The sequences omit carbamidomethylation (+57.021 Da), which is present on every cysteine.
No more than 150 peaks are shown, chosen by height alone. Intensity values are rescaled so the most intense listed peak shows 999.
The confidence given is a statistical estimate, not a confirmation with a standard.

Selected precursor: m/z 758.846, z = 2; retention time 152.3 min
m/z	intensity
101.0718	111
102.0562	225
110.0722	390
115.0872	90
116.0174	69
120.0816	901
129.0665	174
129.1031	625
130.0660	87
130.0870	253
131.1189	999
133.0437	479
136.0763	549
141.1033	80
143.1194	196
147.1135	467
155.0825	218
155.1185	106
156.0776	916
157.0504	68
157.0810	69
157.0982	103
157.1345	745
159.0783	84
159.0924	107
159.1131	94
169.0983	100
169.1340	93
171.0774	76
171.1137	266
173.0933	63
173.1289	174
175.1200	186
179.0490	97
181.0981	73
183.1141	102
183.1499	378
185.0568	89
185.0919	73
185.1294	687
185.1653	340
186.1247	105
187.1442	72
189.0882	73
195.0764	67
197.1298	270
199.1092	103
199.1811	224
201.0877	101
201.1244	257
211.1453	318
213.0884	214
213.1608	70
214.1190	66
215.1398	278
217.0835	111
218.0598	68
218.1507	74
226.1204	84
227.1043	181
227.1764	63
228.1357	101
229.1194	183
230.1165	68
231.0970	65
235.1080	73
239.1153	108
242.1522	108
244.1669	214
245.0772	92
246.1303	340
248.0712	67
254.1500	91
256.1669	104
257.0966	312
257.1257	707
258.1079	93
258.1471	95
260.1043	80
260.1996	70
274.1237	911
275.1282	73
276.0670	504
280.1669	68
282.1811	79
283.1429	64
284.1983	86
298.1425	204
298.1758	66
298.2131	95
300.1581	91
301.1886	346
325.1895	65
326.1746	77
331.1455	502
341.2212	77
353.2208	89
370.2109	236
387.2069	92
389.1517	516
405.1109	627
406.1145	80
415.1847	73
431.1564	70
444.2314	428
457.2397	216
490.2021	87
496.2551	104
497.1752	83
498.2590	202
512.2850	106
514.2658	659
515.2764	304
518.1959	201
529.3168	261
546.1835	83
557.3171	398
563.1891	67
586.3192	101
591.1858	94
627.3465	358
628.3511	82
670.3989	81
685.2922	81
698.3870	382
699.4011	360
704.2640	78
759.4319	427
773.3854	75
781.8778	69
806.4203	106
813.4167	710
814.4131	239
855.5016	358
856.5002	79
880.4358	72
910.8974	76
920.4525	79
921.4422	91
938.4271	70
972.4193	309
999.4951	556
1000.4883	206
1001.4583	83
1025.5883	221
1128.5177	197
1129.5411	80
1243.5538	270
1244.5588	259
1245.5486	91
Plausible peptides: {"ICDQ(deam)WDALGSLTH": "secure, 99%"}
Mods: deamidation on Q4
Calculated mass: 1515.6664 Da
Share of listed intensity explained: 33%
Backbone bonds with an ion: 11 of 12
Protein: Alpha-actinin-4 (ACTN4, O43707)
Location: 498-510
Protein's organism: Homo sapiens
Neutral mass: 1515.677 Da
Stretches of unproven order: I1-C2
Annotation:
110.0722  immonium H
133.0437  immonium C(cam)
156.0776  y1
157.0810  y1+i
159.0924  immonium W
239.1153  y2-18
242.1522  internal-ALG
246.1303  a2
257.1257  y2
258.1471  internal-LGS
274.1237  b2
275.1282  b2+i
300.1581  internal-DAL
370.2109  y3
389.1517  b3
405.1109  internal-CDQ(deam)
406.1145  internal-CDQ(deam)+i
431.1564  internal-DQ(deam)W
457.2397  y4
490.2021  a4
496.2551  y5-18
514.2658  y5
518.1959  b4
546.1835  internal-DQ(deam)WD
591.1858  internal-CDQ(deam)W
627.3465  y6
628.3511  y6+i
698.3870  y7
813.4167  y8
814.4131  y8+i
999.4951  y9
1243.5538  y11
1244.5588  y11+i

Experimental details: The specimen is from Homo sapiens. Experimental condition: method: Q Exactive, LC-MS/MS. Fragmentation mode: HCD.